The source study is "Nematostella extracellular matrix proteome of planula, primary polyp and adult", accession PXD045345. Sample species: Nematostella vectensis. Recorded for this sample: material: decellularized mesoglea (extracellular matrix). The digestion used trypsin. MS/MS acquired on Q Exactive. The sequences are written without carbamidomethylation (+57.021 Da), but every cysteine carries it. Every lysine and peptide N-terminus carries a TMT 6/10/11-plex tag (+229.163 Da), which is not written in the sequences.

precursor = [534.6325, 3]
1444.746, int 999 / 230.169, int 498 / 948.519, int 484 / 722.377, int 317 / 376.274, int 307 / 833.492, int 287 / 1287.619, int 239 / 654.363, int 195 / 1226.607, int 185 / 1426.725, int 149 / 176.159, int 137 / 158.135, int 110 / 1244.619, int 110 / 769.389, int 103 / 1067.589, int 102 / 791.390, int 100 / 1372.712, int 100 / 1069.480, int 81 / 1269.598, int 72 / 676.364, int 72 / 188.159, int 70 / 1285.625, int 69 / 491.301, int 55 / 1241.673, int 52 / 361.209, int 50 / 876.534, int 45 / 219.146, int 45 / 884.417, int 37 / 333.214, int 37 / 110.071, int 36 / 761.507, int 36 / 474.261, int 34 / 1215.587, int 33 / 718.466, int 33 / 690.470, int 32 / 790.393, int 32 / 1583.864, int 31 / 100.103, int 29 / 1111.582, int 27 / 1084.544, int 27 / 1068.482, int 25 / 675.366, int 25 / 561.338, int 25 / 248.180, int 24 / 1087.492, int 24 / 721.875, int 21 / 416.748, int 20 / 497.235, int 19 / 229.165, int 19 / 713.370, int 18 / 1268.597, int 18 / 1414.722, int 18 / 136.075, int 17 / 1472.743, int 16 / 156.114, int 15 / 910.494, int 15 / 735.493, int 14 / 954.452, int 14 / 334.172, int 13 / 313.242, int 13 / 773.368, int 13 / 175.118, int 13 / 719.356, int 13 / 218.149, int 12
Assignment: MKDDYDK
Match confidence: firm, 99%
Other contenders: n/a
Mods: only the fixed ones | Formula: C62[13C]12H119N12[15N]3O21S | Precursor error: +1.1 ppm | Matched intensity: 41% | Cleavages seen: 6 of 6 | Taxon: Nematostella vectensis | Precursor neutral mass: 1600.876 Da | Residues the ladder does not order: none
Peak annotations:
1444.746, int 999 n/a / 230.169, int 498 intact tag / 948.519, int 484 b4 / 722.377, int 317 n/a / 376.274, int 307 y1 / 833.492, int 287 b3 / 1287.619, int 239 n/a / 654.363, int 195 y3 / 1226.607, int 185 b6 / 1426.725, int 149 n/a / 176.159, int 137 n/a / 158.135, int 110 n/a / 1244.619, int 110 n/a / 769.389, int 103 y4 / 1067.589, int 102 n/a / 791.390, int 100 n/a / 1372.712, int 100 n/a / 1069.480, int 81 n/a / 1269.598, int 72 n/a / 676.364, int 72 n/a / 188.159, int 70 n/a / 1285.625, int 69 n/a / 491.301, int 55 y2 / 1241.673, int 52 y6 / 361.209, int 50 b1 / 876.534, int 45 n/a / 219.146, int 45 n/a / 884.417, int 37 y5 / 333.214, int 37 a1 / 110.071, int 36 n/a / 761.507, int 36 n/a / 474.261, int 34 n/a / 1215.587, int 33 n/a / 718.466, int 33 b2 / 690.470, int 32 a2 / 790.393, int 32 n/a / 1583.864, int 31 n/a / 100.103, int 29 n/a / 1111.582, int 27 b5 / 1084.544, int 27 n/a / 1068.482, int 25 n/a / 675.366, int 25 n/a / 561.338, int 25 n/a / 248.180, int 24 n/a / 1087.492, int 24 n/a / 721.875, int 21 n/a / 416.748, int 20 n/a / 497.235, int 19 n/a / 229.165, int 19 n/a / 713.370, int 18 n/a / 1268.597, int 18 n/a / 1414.722, int 18 n/a / 136.075, int 17 imm Y / 1472.743, int 16 n/a / 156.114, int 15 n/a / 910.494, int 15 n/a / 735.493, int 14 n/a / 954.452, int 14 n/a / 334.172, int 13 n/a / 313.242, int 13 n/a / 773.368, int 13 n/a / 175.118, int 13 n/a / 719.356, int 13 n/a / 218.149, int 12 n/a